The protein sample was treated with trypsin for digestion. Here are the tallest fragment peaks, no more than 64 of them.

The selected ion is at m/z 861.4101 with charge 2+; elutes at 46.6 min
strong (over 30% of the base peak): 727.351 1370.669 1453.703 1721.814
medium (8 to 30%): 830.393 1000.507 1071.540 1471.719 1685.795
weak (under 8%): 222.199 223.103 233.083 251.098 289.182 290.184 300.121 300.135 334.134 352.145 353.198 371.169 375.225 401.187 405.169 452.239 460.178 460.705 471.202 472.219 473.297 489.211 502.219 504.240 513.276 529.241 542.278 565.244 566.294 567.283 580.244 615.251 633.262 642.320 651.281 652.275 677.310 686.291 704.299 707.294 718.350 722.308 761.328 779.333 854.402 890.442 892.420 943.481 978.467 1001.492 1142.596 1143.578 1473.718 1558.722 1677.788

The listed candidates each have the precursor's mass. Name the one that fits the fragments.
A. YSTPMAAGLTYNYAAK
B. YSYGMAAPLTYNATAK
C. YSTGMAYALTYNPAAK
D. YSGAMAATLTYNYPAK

Which one? A, YSTPMAAGLTYNYAAK. Matched ions (b and y): 16 for A, 2 for B, 5 for C and 3 for D.

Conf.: confident, 99%
Annotation: 223.103 [a2], 251.098 [b2], 289.182 [y3], 300.135 [int(PMA)], 334.134 [b3-H2O], 352.145 [b3], 452.239 [y4], 566.294 [y5], 580.244 [b5], 633.262 [b6-H2O], 651.281 [b6], 704.299 [b7-H2O], 722.308 [b7], 727.351 [y14-H2O^2], 761.328 [b8-H2O], 779.333 [b8], 830.393 [y7], 892.420 [b9], 943.481 [y8], 1000.507 [y9], 1071.540 [y10], 1142.596 [y11], 1370.669 [y13], 1453.703 [y14-H2O], 1471.719 [y14], 1558.722 [y15], 1721.814 [prec]